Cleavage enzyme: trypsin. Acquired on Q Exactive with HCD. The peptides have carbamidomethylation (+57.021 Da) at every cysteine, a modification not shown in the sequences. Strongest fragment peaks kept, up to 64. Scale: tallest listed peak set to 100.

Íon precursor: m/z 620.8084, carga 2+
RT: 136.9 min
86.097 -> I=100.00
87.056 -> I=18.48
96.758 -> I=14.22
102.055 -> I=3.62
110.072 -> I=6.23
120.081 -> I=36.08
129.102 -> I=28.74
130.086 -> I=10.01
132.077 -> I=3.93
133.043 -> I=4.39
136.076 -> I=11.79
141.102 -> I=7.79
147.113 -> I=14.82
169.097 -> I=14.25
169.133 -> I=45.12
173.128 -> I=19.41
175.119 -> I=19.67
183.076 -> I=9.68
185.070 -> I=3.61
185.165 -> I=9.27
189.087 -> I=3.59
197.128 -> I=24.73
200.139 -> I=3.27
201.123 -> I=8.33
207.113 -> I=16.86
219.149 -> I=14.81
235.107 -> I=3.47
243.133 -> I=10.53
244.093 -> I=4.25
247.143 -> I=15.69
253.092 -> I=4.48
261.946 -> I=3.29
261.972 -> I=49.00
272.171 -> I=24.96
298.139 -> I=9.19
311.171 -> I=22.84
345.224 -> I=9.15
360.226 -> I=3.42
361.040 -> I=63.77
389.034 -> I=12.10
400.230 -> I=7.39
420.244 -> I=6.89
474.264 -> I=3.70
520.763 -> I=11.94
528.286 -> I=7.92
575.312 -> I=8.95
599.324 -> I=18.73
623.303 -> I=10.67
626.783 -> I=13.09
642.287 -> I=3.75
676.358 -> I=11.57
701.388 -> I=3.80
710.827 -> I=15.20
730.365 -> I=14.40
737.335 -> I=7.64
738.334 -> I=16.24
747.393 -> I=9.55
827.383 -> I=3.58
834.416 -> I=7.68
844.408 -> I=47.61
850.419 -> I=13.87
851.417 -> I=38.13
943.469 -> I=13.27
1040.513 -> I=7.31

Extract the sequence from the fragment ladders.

The precursor at m/z 620.8084 with charge 2+ has a neutral mass of 1239.602 Da.

y ladder (C-terminus first), start = water + proton (19.018):
y1 175.119: +156.101 = R
y2 272.171: +97.052 = P
y3 400.230: +128.059 = Q
y4 528.286: +128.056 = Q
y5 599.324: +71.038 = A
y6 730.365: +131.041 = M
y7 844.408: +114.043 = N
y8 943.469: +99.061 = V
Gap between the last y ion and the whole peptide (MH+): 297.14 = residues left unassigned

b ions: N-terminus first, starting mass one proton (1.007):
b? 298.139: +297.132 = residues left unassigned
b? 642.287: +344.148 = residues left unassigned

Result: [297.132]VNMAQQPR, incomplete where a mass is shown.

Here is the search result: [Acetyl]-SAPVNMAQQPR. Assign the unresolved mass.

297.132 Da is [Acetyl]-SAP, whose residues add up to 297.132.
Its calculated mass is 1239.603 Da, and the precursor gives 1239.602.

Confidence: 99%
Interpreted peaks:
m/z 87.06: imm N
m/z 102.06: a1
m/z 175.12: y1
m/z 183.08: b2-H2O
m/z 272.17: y2
m/z 298.14: b3
m/z 311.17: internal PVN
m/z 400.23: y3
m/z 520.76: y9^2
m/z 528.29: y4
m/z 599.32: y5
m/z 642.29: b6
m/z 730.37: y6
m/z 827.38: y7-NH3
m/z 844.41: y7
m/z 943.47: y8